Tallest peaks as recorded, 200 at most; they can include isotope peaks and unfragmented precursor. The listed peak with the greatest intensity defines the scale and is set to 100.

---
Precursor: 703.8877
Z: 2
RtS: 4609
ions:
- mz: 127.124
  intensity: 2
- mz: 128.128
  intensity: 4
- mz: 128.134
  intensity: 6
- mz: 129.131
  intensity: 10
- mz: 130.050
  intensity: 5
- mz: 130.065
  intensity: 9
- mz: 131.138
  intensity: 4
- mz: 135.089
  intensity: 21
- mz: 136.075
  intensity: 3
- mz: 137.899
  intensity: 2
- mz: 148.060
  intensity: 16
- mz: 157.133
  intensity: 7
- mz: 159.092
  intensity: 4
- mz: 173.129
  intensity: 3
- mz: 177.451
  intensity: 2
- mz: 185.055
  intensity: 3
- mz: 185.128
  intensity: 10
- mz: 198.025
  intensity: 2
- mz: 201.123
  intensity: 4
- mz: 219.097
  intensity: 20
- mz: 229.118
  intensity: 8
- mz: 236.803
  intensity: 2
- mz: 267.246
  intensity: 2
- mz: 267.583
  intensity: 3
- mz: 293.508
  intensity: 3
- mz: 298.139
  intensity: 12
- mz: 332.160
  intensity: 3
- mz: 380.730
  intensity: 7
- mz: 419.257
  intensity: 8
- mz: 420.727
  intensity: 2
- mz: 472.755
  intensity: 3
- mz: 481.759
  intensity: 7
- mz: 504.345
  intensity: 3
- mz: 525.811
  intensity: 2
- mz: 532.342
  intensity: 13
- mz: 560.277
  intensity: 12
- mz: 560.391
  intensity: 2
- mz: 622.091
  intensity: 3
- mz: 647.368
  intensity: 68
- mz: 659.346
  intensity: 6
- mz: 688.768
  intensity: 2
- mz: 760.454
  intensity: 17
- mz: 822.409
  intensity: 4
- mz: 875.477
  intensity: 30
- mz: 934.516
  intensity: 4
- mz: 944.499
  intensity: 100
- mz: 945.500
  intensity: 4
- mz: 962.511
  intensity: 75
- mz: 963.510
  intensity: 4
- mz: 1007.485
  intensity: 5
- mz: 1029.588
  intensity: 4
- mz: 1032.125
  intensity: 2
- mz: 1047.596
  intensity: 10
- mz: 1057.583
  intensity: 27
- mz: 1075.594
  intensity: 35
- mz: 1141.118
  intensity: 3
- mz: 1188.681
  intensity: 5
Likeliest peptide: [+304.2071]-NLDLDSIIAE
Estimated confidence: confident
Elemental formula: C55[13C]7H104N12[15N]2O22
Mass error: -1.2 ppm
Bonds covered: 9 of 9
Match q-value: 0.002
Order not fixed by the main ion series: none
Peak assignments: 148.06 y1, 219.10 y2, 419.26 b1, 532.34 b2, 647.37 b3, 760.45 b4, 875.48 b5, 962.51 b6, 1075.59 b7, 1188.68 b8, 130.05 y1-H2O, 944.50 b6-H2O, 1057.58 b7-H2O, 504.35 a2, 934.52 a6, 1047.60 a7, 157.13 internal IA-CO, 173.13 internal SI-CO, 185.13 internal IA, 201.12 internal SI, 229.12 internal LD, 127.12 tag reporter, 128.13 tag reporter, 128.13 tag reporter, 129.13 tag reporter, 131.14 tag reporter, 945.50 b6-H2O M+1, 963.51 b6 M+1

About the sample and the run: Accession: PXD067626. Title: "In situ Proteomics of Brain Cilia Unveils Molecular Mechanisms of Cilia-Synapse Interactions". Origin (species): Mus musculus. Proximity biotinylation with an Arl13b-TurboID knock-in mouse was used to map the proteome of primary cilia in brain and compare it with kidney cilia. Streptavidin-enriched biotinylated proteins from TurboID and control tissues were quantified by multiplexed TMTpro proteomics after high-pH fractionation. Sample conditions: extract: streptavidin-enriched biotinylated proteins; fraction: fraction 3. The proteins were cleaved with trypsin. Which fragmentation method? HCD.